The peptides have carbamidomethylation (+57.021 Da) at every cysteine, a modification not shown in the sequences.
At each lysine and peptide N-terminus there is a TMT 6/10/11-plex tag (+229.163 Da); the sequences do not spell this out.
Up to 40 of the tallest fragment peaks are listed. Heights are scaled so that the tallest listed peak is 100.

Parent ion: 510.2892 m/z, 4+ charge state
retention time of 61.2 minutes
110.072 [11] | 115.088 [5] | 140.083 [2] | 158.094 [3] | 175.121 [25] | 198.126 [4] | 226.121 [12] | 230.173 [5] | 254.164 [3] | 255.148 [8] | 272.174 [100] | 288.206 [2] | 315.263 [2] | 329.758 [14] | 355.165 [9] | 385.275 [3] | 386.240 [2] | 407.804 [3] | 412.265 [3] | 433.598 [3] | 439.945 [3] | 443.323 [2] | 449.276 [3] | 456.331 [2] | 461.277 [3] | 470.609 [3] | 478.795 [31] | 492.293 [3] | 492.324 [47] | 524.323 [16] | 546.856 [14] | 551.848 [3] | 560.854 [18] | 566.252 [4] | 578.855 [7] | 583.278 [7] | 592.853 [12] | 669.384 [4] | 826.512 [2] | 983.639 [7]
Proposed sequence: KVM(+15.99)VDHPQEIDPR
Conf.: probable
Modified residues: oxidation on M3; Chemical formula: C83[13C]8H150N22[15N]2O26S; Intensity explained: 55%; Bond coverage: 5 of 12; Source protein: Fructose-1,6-bisphosphate aldolase, class II (Dhaf_4839, B8FZ82); Organism: Desulfitobacterium hafniense; Observed mass: 2037.128 Da
Assignments: 110.07: H immonium | 158.09: y1-NH3 | 175.12: y1 | 198.13: int PQ-CO | 226.12: int PQ | 230.17: intact tag | 254.16: y2-H2O | 255.15: y2-NH3 | 272.17: y2 | 355.17: int PQE | 470.61: b8^3 | 524.32: b5^2 | 583.28: int PQEID | 592.85: b6^2 | 983.64: b5-CH4SO

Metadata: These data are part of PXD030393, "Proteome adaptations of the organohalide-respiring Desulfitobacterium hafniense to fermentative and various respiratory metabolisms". Sample organism: Desulfitobacterium hafniense DCB-2. Conditions of this sample: strain: DCB-2; material: cells; extract: OFF-Gel peptide fraction; fraction: 05. The protein sample was treated with trypsin for digestion. Spectra from Orbitrap Fusion Lumos, fragmentation method HCD.